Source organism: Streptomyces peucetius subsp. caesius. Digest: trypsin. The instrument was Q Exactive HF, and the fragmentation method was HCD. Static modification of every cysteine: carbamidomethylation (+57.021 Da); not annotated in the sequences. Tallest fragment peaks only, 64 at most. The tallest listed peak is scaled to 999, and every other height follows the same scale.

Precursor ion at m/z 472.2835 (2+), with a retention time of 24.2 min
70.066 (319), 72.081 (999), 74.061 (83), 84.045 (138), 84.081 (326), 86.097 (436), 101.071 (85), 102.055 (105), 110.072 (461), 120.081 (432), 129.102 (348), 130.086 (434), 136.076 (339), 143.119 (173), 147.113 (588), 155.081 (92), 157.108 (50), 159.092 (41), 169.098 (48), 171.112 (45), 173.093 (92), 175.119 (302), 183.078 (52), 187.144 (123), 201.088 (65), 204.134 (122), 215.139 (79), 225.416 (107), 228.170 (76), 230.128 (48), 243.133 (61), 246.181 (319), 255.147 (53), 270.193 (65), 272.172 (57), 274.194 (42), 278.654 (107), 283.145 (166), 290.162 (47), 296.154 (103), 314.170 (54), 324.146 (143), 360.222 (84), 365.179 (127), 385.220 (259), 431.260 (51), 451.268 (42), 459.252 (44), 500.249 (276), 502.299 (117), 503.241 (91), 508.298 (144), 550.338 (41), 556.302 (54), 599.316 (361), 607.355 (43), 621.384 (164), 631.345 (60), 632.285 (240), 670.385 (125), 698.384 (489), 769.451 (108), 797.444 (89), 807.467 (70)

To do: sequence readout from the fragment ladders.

Neutral precursor mass: 942.552 Da, from m/z 472.2835 at charge 2+.

b series, read from the N-terminus, starting from a proton (1.007):
b2 270.193: +269.186 = tentatively L/I + R, order unknown
b3 385.220: +115.027 = possibly D
b4 500.249: +115.029 = D
b5 599.316: +99.067 = V
b6 698.384: +99.068 = V
b7 797.444: +99.060 = V
Gap from the last b ion to MH+ - H2O: 128.11 = K

From these steps alone: <gap 269.186><gap 115.027>DVVVK.

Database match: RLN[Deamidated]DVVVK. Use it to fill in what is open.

- RL: calculated 269.185, observed 269.186
- N[Deamidated]: calculated 115.027, observed 115.027
Whole peptide: calculated 942.550 Da, measured 942.552.

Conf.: very high, 99%
Peak identities:
imm. V 72.081
imm. K-NH3 84.081
imm. L/I 86.097
y(1)-H2O 129.102
y(1)-NH3 130.086
y(1) 147.113
y(2)-H2O 228.170
y(2) 246.181
b(2) 270.193
DVV internal 314.170
b(3) 385.220
b(4) 500.249
b(5) 599.316
a(6) 670.385
b(6) 698.384
y(7)-H2O 769.451
b(7) 797.444